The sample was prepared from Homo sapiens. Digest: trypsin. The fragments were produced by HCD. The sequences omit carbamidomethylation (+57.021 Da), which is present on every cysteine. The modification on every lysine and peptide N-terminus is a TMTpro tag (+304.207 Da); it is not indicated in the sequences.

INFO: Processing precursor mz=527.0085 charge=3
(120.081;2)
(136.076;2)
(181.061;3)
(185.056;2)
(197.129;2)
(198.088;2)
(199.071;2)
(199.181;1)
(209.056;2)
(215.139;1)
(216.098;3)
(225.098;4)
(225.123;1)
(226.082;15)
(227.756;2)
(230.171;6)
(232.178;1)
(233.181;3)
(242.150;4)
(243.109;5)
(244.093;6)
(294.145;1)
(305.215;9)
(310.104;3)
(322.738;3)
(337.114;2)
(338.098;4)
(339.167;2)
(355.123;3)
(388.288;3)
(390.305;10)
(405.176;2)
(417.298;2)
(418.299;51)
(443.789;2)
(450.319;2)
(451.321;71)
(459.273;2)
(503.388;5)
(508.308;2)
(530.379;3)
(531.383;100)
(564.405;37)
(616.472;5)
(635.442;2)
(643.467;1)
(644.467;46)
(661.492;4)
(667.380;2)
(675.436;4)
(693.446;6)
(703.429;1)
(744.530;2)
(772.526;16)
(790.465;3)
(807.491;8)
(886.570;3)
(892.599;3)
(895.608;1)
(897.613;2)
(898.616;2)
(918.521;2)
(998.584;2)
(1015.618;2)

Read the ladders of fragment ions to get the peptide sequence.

For precursor m/z 527.0085 and charge 3+: neutral mass 1578.004 Da.

Starting from water plus a proton (19.018), the y series reads from the C-terminus:
y1 451.321: +432.303 = K(+304.21)
y2 564.405: +113.084 = L/I
y3 693.446: +129.041 = E
y4 807.491: +114.045 = N
Going from the last y ion to the whole peptide (MH+): 771.52 = an unresolved gap

Take a proton (1.007) as the start and read the b series from the N-terminus:
b1 418.299: +417.292 = L/I with the terminal +304.21
b2 531.383: +113.084 = L/I
b3 644.467: +113.084 = L/I
b4 772.526: +128.059 = Q
b5 886.570: +114.044 = N
b6 1015.618: +129.048 = E
The last b ion falls 545.38 short of MH+ minus water, which corresponds to perhaps K(+304.21) + L/I (order unknown)

The peptide matched here is LLLQNELK; its mass is calculated as 1578.000 Da. The ladders do not distinguish L from I.

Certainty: 0.99
What each peak is: NE-CO internal = 216.098, NE-H2O internal = 226.082, LQ internal = 242.150, QN internal = 243.109, NE internal = 244.093, intact tag = 305.215, a1 = 390.305, b1 = 418.299, y1 = 451.321, y5-H2O^2 = 459.273, a2 = 503.388, b2 = 531.383, y2 = 564.405, a3 = 616.472, b3 = 644.467, y3-H2O = 675.436, y3 = 693.446, a4 = 744.530, b4 = 772.526, y4-NH3 = 790.465, y4 = 807.491, b5 = 886.570, y5-NH3 = 918.521, b6-NH3 = 998.584, b6 = 1015.618